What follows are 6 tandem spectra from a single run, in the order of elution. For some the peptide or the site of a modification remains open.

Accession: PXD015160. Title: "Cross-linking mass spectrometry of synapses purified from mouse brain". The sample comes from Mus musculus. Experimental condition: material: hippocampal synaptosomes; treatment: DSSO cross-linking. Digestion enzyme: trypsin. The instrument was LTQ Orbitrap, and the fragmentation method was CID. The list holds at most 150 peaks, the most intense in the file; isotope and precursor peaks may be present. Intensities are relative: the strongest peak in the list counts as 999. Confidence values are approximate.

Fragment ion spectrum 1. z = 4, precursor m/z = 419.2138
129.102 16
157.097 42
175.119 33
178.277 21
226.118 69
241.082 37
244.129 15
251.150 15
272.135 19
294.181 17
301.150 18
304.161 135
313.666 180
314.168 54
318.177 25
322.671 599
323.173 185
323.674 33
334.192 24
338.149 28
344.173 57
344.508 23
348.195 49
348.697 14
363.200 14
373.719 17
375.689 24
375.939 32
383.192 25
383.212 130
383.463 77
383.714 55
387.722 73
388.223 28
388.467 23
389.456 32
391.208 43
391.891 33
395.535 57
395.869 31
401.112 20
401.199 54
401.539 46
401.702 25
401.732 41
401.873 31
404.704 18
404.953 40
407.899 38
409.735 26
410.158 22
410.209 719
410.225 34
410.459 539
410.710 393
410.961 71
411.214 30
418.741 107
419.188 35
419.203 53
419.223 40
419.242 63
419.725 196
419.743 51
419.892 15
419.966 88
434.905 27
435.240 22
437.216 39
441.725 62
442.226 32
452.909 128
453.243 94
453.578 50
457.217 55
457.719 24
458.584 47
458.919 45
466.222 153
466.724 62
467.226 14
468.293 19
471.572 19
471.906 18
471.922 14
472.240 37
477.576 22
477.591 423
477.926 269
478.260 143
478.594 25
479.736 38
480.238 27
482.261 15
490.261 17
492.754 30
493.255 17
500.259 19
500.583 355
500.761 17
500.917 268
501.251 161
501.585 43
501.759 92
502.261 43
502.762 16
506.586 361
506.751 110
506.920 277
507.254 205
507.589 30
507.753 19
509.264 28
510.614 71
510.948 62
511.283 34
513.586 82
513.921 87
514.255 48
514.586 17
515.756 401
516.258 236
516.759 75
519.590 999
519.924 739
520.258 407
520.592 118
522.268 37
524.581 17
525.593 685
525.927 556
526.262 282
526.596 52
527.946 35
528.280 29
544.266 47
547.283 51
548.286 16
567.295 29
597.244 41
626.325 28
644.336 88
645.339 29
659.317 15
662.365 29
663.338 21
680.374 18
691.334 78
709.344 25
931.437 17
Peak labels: nothing assigned
ID: no confident match

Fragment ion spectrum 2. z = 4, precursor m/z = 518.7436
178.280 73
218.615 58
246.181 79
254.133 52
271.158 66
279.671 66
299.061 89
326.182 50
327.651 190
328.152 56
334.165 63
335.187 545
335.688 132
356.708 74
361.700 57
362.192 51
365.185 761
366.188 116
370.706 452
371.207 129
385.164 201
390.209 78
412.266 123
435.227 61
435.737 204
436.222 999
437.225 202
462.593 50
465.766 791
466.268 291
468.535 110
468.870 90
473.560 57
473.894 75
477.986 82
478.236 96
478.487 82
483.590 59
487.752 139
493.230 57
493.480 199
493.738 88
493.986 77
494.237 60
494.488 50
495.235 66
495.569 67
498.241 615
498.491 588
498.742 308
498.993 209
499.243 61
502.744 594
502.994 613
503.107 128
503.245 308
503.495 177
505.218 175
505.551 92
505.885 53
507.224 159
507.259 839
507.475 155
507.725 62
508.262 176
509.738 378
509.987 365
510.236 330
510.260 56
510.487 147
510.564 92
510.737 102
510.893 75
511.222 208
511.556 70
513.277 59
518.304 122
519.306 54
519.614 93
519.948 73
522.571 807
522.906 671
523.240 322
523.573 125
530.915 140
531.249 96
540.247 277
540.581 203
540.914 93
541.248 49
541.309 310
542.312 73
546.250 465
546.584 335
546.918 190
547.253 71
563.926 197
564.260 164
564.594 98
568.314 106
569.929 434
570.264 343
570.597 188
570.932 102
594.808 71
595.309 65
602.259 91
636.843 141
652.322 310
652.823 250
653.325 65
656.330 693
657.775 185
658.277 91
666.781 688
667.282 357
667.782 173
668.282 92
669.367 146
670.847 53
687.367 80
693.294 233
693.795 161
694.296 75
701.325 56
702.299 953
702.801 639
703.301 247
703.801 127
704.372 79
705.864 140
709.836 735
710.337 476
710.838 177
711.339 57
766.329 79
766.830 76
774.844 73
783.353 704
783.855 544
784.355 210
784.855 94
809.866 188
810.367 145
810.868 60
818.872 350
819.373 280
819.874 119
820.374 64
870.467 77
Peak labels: y4 (436.222), y12++ (702.299), y5 (507.259), b13+++ (522.571), b12++ (709.836), b13++ (783.353), y11++ (666.781), b13+++ M+1 (522.906), y12++ M+1 (702.801), precursor-CH4SO++++ M+1 (502.994), precursor-CH4SO++++ (502.744), b6++ (335.187), b13++ M+1 (783.855), b12++ M+1 (710.337), b14+++ (546.250), b7++ (370.706), y11++ M+1 (667.282), b14++ (818.872), y10-CH4SO++ (570.264), b14+++ M+1 (546.584), b13+++ M+2 (523.240), b11++ (652.322), b5 (541.309), precursor-CH4SO++++ M+2 (503.245), b14++ M+1 (819.373), b11++ M+1 (652.823), y12++ M+2 (703.301), y12-H2O++ (693.294), b13++ M+2 (784.355), y13+++ (511.222), y4 M+1 (437.225), y7++ (385.164), y6++ (327.651), b14+++ M+2 (546.918), b14-H2O++ (809.866), y11-H2O++ (657.775), b12++ M+2 (710.838), precursor-CH4SO++++ M+3 (503.495), y5 M+1 (508.262), y11++ M+2 (667.782), y12-H2O++ M+1 (693.795), b6 (669.367), b14-H2O++ M+1 (810.367), b6++ M+1 (335.688), b7++ M+1 (371.207), y12++ M+3 (703.801), b13+++ M+3 (523.573), b4 (412.266), b14++ M+2 (819.874), y12+++ (468.535), b13++ M+3 (784.855), y11++ M+3 (668.282), y10++ (602.259), y11-H2O++ M+1 (658.277), y12+++ M+1 (468.870), y13++ (766.329), y13++ M+1 (766.830), b12+++ M+1 (473.894), y12-H2O++ M+2 (694.296), b13-NH3++ (774.844), b5 M+1 (542.312), b14+++ M+3 (547.253), b10++ (594.808), y13+++ M+1 (511.556), b5++ (271.158), b11++ M+2 (653.325), b10++ M+1 (595.309), b14++ M+3 (820.374), b8++ (435.227), b14-H2O++ M+2 (810.868), b9++ (513.277), y4++ (218.615), b7-H2O++ (361.700), b12++ M+3 (711.339), b12+++ (473.560), y6++ M+1 (328.152), b12-NH3++ (701.325), y5++ (254.133), b7-NH3++ (362.192), b6-H2O++ (326.182)
ID: ARLAEQAERYDDM[Oxidation]ASAMK [good]
PTMs: oxidation on M13
Bond coverage: 11 of 17

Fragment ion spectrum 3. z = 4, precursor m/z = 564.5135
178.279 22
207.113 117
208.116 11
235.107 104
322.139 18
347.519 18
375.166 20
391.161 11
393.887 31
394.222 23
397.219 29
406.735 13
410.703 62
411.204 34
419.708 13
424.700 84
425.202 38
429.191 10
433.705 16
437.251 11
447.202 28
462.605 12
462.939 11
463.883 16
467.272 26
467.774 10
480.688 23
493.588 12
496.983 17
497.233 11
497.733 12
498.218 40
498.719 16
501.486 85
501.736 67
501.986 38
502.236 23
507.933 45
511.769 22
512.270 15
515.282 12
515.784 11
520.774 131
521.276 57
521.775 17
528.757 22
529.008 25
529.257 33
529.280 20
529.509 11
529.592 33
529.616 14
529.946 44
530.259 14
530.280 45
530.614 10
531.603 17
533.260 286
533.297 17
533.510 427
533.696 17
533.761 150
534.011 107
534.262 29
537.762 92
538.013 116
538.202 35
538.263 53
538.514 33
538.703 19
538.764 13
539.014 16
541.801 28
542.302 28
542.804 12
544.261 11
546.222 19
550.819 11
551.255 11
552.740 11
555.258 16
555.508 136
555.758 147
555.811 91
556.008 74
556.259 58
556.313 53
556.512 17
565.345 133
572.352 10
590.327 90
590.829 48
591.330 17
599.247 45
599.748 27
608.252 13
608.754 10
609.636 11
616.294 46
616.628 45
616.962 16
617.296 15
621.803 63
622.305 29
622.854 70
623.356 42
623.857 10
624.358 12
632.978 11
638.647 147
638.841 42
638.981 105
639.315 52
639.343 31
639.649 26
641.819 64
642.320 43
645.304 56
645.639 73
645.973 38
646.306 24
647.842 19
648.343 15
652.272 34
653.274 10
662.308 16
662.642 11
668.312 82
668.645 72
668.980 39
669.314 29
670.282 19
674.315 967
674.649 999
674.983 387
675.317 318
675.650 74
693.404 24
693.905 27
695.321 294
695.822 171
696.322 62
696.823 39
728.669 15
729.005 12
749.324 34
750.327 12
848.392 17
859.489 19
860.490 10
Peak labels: y17+++ M+1 (674.649), y17+++ (674.315), y17+++ M+2 (674.983), y17+++ M+3 (675.317), y11++ (695.321), y11++ M+1 (695.822), y8++ (520.774), a2 (207.113), b2 (235.107), y16+++ M+1 (645.639), y10++ (621.803), y11++ M+2 (696.322), y8++ M+1 (521.276), y16+++ (645.304), y15+++ (616.294), y15+++ M+1 (616.628), y11++ M+3 (696.823), y16+++ M+2 (645.973), b7-H2O (749.324), b6-H2O (652.272), y13+++ (529.257), y13+++ M+1 (529.592), y10++ M+1 (622.305), y16+++ M+3 (646.306), internal PVM[Oxidation]SD (546.222), b6 (670.282), y8+++ (347.519), b3 (322.139), y8++ M+2 (521.775), b8-H2O (848.392), y11+++ (463.883), y15+++ M+2 (616.962), y15+++ M+3 (617.296), y18+++ (728.669), b7-H2O M+1 (750.327), y18+++ M+1 (729.005), a2 M+1 (208.116), b4-H2O (391.161), b6-H2O M+1 (653.274)
ID: AYSSFNPVM[Oxidation]SDP[Oxidation]NRPPC[Carbamidomethyl]RK [speculative]; alternatively AYSSFNPVM[Oxidation]SDPNRP[Oxidation]PC[Carbamidomethyl]RK [speculative]; alternatively AYSSFNPVM[Oxidation]SDPNRPP[Oxidation]C[Carbamidomethyl]RK [speculative]

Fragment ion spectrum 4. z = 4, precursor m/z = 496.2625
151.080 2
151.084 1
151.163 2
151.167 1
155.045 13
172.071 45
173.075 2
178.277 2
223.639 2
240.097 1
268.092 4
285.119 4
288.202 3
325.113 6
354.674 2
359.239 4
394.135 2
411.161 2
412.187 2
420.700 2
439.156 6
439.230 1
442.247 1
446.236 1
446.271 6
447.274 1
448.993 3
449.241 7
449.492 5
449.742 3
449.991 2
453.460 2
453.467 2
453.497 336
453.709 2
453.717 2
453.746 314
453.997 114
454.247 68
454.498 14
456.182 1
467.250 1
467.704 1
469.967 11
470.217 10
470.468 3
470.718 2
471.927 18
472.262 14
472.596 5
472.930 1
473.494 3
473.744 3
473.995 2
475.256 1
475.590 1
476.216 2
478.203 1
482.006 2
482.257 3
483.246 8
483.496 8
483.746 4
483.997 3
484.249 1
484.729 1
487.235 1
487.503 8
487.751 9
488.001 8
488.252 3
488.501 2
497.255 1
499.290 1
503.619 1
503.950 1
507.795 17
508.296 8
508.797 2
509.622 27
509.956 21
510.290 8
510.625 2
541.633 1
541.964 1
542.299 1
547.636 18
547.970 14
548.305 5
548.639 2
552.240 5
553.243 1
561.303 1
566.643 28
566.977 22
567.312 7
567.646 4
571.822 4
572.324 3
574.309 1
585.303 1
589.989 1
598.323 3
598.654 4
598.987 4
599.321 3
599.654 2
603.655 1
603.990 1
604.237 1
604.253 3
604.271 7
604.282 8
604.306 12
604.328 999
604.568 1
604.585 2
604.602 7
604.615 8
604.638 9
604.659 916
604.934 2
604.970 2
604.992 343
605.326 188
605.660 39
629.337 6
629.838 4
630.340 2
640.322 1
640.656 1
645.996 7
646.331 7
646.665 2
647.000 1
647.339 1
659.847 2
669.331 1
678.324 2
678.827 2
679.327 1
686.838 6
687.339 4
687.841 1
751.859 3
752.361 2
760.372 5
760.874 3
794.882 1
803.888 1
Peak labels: y16+++ (604.328), y16++++ (453.497), y16++++ M+1 (453.746), y16++++ M+2 (453.997), y16++++ M+3 (454.247), b2 (172.071), y15+++ (566.643), y13+++ (509.622), y15+++ M+1 (566.977), y13+++ M+1 (509.956), y12+++ (471.927), y14+++ (547.636), y9++ (507.795), y12+++ M+1 (472.262), y14+++ M+1 (547.970), b2-NH3 (155.045), y9++ M+1 (508.296), y13+++ M+2 (510.290), y15+++ M+2 (567.312), y11++ (629.337), b5-NH3 (439.156), b13-NH3++ (686.838), b4-NH3 (325.113), y4 (446.271), y14+++ M+2 (548.305), y12+++ M+2 (472.596), b14-NH3++ (760.372), b6-NH3 (552.240), y15+++ M+3 (567.646), y11++ M+1 (629.838), b3-NH3 (268.092), y3 (359.239), b3 (285.119), y10++ (571.822), b13-NH3++ M+1 (687.339), b14-NH3++ M+1 (760.874), y2 (288.202), y17++++ M+1 (482.257), y10++ M+1 (572.324), b2 M+1 (173.075), y13+++ M+3 (510.625), y9++ M+2 (508.797), y14+++ M+3 (548.639), b7-NH3++ (354.674), b9-NH3++ (476.216), b8++ (420.700), y4++ (223.639), y17++++ (482.006), y11++ M+2 (630.340), b8-NH3++ (412.187), b5 (456.182), y12+++ M+3 (472.930), b13-NH3++ M+2 (687.841), b6-NH3 M+1 (553.243), y4 M+1 (447.274), b9++ (484.729), b15-NH3++ (803.888), internal P[Oxidation]GNIRD (669.331)
ID: GNP[Oxidation]GNIRDQPRPAFSAIR [speculative]

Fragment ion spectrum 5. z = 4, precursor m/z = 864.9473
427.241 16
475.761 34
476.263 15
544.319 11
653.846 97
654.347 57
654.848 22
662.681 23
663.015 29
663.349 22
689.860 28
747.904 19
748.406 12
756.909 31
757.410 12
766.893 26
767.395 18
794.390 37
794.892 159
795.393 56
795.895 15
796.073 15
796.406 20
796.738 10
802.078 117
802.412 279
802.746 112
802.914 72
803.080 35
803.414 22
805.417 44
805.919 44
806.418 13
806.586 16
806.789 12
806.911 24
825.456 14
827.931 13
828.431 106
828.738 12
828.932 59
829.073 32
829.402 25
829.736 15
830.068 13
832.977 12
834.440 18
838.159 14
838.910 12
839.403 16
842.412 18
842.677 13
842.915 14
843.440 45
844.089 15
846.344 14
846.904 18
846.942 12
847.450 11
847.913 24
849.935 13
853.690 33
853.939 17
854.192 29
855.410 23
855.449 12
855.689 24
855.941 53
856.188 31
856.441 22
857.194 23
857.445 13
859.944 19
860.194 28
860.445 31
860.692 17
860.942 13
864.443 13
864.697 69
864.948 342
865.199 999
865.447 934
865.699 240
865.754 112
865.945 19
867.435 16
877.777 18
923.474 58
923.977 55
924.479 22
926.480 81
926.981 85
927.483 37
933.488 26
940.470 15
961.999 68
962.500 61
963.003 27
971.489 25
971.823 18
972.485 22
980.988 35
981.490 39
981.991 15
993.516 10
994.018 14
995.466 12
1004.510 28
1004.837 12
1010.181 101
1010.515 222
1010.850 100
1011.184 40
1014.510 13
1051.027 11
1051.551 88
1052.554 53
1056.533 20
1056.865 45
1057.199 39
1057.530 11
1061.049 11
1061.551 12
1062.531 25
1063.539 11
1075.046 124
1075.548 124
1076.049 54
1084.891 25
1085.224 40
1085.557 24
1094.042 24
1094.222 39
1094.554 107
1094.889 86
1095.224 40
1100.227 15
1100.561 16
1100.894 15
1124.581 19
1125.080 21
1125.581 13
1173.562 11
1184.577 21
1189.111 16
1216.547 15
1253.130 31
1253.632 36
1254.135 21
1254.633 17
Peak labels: precursor++++ M+3 (865.199), precursor++++ M+2 (864.948), y13++ (802.412), b20++ (1010.515), b21++ (1075.046), b21++ M+1 (1075.548), y20+++ (802.078), b30+++ M+1 (1094.554), y26+++ (1010.181), y10++ (653.846), b11 (1051.551), b30+++ M+2 (1094.889), b18++ M+1 (926.981), b18++ (926.480), y13++ M+1 (802.914), precursor++++ M+1 (864.697), b19++ (961.999), b19++ M+1 (962.500), y29++++ (828.932), y15++ (923.474), y10++ M+1 (654.347), y15++ M+1 (923.977), b21++ M+2 (1076.049), b11 M+1 (1052.554), b29+++ M+1 (1056.865), b16++ M+1 (805.919), b16++ (805.417), b30+++ M+3 (1095.224), b29+++ M+2 (1057.199), y16++ M+1 (981.490), b30+++ (1094.222), b18++ M+2 (927.483), b24++ M+1 (1253.632), y16++ (980.988), y7++ (475.761), b24++ (1253.130), precursor-NH3++++ M+1 (860.445), precursor-NH3++++ (860.194), b19++ M+2 (963.003), y12++ (766.893), y7-NH3 (933.488), y8-NH3 (1062.531), y18-NH3++ (1094.042), y15++ M+2 (924.479), y10++ M+2 (654.848), y13++ M+2 (803.414), b22++ M+1 (1125.080), b24++ M+2 (1254.135), b29+++ (1056.533), precursor-H2O++++ (859.944), b15++ (747.904), b22++ (1124.581), y12++ M+1 (767.395), precursor-NH3++++ M+2 (860.692), b24++ M+3 (1254.633), b5 (427.241), y16++ M+2 (981.991), y7++ M+1 (476.263), b9 (825.456), precursor-NH3++++ M+3 (860.942), b16++ M+2 (806.418), precursor++++ (864.443), b22++ M+2 (1125.581), b15++ M+1 (748.406), y4 (544.319), b29+++ M+3 (1057.530), y8-NH3 M+1 (1063.539)
ID: AAGARPLTSPESLSRDLEAPEVQESYRQQLR as its M+2 isotope [firm]
PTMs: none
Bond coverage: 15 of 30
Species: Mus musculus

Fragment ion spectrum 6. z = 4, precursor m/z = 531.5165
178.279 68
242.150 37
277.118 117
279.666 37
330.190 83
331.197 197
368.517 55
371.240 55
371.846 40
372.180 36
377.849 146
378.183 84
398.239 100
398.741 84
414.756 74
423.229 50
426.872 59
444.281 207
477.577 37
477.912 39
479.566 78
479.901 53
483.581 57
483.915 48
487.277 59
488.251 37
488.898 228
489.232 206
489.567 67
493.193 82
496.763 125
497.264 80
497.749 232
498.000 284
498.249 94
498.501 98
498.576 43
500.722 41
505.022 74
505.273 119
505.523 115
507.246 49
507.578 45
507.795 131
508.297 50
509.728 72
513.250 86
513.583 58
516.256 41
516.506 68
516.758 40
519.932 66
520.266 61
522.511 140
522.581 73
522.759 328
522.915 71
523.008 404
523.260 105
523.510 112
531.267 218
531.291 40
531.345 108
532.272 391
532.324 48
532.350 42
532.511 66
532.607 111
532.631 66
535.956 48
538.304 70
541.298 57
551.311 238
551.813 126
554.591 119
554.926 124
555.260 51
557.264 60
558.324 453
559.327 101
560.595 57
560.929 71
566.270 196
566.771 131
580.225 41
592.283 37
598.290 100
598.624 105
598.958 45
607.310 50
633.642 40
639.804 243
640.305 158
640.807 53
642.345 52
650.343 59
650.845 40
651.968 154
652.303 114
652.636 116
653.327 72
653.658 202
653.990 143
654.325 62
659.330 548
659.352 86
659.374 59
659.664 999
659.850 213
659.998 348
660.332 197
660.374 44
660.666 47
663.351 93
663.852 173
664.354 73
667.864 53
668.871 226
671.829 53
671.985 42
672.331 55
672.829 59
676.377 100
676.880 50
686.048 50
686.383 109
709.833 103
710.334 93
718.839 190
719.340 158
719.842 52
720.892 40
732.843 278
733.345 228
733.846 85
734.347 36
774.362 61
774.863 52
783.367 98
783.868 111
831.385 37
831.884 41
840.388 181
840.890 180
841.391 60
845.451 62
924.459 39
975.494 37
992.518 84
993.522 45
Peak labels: y18+++ M+1 (659.664), y18+++ (659.330), y5 (558.324), y18+++ M+2 (659.998), b13++ (732.843), b12++ (639.804), b13+++ (488.898), b13++ M+1 (733.345), y4 (444.281), b13+++ M+1 (489.232), y3 (331.197), y18+++ M+3 (660.332), b11++ (566.270), b15++ (840.388), b15++ M+1 (840.890), b12++ M+1 (640.305), b11+++ (377.849), b11++ M+1 (566.771), y8++ (496.763), b14++ M+1 (783.868), b16+++ M+1 (598.624), y5 M+1 (559.327), b16+++ (598.290), b14++ (783.367), y11-H2O++ (663.351), b13++ M+2 (733.846), b11+++ M+1 (378.183), y8 (992.518), y6++ (330.190), y8++ M+1 (497.264), b14+++ (522.581), b10++ (509.728), b14+++ M+1 (522.915), b15+++ M+1 (560.929), b13+++ M+2 (489.567), y7 (845.451), b14-H2O++ (774.362), b15++ M+2 (841.391), b11-H2O++ (557.264), b12+++ (426.872), y6 (659.374), b15+++ (560.595), y5-NH3 (541.298), b12++ M+2 (640.807), b14-H2O++ M+1 (774.863), y6-NH3 (642.345), y7++ (423.229), y8 M+1 (993.522), b16+++ M+2 (598.958), b15-H2O++ M+1 (831.884), b10-H2O++ (500.722), y5++ (279.666), y8-NH3++ (488.251), b15-H2O++ (831.385), y8-NH3 (975.494), b13++ M+3 (734.347)
ID: FN[Ammonia-loss]GGGHINHTIFWTNLSPK [speculative]; alternatively FNGGGHIN[Ammonia-loss]HTIFWTNLSPK [speculative]